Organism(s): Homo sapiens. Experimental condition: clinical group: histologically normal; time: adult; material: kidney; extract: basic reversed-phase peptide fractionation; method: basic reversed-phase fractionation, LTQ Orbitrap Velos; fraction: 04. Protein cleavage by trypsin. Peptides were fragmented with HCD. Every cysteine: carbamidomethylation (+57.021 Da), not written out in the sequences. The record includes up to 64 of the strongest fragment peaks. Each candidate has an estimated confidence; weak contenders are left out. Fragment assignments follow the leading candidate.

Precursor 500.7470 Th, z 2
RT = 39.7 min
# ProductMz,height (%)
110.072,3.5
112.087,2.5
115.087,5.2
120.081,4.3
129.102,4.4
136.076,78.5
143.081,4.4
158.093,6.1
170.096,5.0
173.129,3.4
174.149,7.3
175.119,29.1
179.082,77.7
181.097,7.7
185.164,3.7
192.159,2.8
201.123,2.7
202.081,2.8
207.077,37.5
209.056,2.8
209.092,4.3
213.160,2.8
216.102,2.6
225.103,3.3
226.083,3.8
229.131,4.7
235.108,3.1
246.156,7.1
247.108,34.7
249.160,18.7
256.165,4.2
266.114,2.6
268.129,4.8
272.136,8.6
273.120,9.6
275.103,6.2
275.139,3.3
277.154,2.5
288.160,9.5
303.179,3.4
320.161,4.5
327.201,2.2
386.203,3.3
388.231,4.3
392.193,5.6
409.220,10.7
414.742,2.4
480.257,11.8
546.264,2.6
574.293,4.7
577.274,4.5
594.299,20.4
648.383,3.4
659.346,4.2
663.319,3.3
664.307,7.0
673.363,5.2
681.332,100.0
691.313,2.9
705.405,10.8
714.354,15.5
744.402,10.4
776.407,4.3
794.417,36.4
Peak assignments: 175.119 y1 +R | 246.156 y2 +A | 409.220 y3 +Y | 480.257 y4 +A | 594.299 y5 +N | 681.332 y6 +S | 794.417 y7 +L | 207.077 b1 +[Carbamyl]-Y | 320.161 b2 +L | 158.093 y1-NH3 | 229.131 y2-NH3 | 392.193 y3-NH3 | 577.274 y5-NH3 | 663.319 y6-H2O | 664.307 y6-NH3 | 776.407 y7-H2O | 179.082 a1 | 173.129 int. LS-CO | 201.123 int. LS | 202.081 int. SN | 235.108 int. AY | 273.120 int. SNA | 386.203 int. LSNA | 112.087 imm R-NH3 | 136.076 imm Y
Assignment: [Carbamyl]-YLSNAYAR (0.99)
PTMs: carbamylation on the N-terminus | Precursor error: +2.0 ppm | Intensity explained: 67% | Backbone bonds with an ion: 7 of 7 | Protein: Chloride intracellular channel protein 1 (CLIC1, O00299) | Location: 209-216